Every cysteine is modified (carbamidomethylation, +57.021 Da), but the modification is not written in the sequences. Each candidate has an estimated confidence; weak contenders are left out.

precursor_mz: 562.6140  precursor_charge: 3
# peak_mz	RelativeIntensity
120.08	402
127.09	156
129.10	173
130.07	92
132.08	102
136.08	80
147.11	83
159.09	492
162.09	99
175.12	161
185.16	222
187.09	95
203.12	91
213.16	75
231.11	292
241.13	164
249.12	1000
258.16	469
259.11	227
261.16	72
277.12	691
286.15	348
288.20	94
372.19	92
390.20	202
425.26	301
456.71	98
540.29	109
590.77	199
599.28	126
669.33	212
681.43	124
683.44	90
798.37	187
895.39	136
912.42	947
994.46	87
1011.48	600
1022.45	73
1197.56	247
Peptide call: (ac)-SFLVWVNEEDHLR (85%); alternatively none of these (15%)
Precursor mass error: -0.4 ppm
Matched intensity: 82%
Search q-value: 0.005
Precursor neutral mass: 1684.820 Da
Identified fragments: 249.12: a2, 912.42: y7, 277.12: b2, 1011.48: y8, 159.09: immonium W, 258.16: int VW-CO, 120.08: immonium F, 286.15: int VW, 425.26: y3, 1197.56: y9, 259.11: b2-H2O, 185.16: int LV-CO, 669.33: y5, 390.20: b3, 590.77: y9-NH3++, 798.37: y6, 175.12: y1, 895.39: y7-NH3, 599.28: y9++, 540.29: y4, 456.71: y7++, 288.20: y2, 372.19: b3-H2O, 994.46: y8-NH3, 213.16: int LV, 261.16: int FL

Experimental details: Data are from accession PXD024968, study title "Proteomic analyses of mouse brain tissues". Biological source: Mus musculus. The proteins had been digested by trypsin. Mass spectrometer: Q Exactive HF. Fragmentation method: HCD.